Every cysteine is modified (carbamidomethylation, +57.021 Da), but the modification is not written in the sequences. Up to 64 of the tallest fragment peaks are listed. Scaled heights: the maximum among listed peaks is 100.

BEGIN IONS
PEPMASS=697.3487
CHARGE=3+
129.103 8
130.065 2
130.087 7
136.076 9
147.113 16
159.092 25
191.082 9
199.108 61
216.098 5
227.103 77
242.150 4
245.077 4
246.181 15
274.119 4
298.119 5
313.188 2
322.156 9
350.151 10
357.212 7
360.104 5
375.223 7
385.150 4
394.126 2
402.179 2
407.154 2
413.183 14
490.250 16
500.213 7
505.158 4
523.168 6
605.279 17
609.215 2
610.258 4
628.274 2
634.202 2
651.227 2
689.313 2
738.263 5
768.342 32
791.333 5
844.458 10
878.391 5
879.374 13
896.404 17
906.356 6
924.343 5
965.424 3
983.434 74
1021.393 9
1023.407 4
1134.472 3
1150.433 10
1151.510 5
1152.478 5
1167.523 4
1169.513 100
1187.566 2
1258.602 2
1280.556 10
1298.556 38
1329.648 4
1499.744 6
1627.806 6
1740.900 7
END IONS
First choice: YWLQAVAANNDPSREEVK
Probability correct: 0.99
Competing matches: n/a
Calculated mass: 2089.0229 Da; Mass error: +0.7 ppm; Intensity explained: 19%; Bond coverage: 10 of 17; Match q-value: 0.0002; Precursor neutral mass: 2089.024 Da
Annotated peaks: 147.113 y1, 246.181 y2, 375.223 y3, 844.458 y7, 1187.566 y10, 1258.602 y11, 1329.648 y12, 1499.744 y14, 1627.806 y15, 1740.900 y16, 350.151 b2, 129.103 y1-H2O, 130.087 y1-NH3, 357.212 y3-H2O, 322.156 a2, 136.076 imm(Y), 159.092 imm(W)

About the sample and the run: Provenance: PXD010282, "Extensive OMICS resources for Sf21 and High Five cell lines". The study covers Spodoptera frugiperda and Trichoplusia ni. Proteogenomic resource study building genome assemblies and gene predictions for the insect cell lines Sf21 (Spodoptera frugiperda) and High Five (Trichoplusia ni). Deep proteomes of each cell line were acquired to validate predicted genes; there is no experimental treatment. Experimental condition: strain: High Five; material: cells; extract: tryptic peptides, high pH reversed-phase prefractionated; method: MaxQuant Andromeda peak list, HCD FTMS. The proteins were cleaved with trypsin. Peaks come from MaxQuant's processed lists, in which most multiply charged fragments are given as 1+.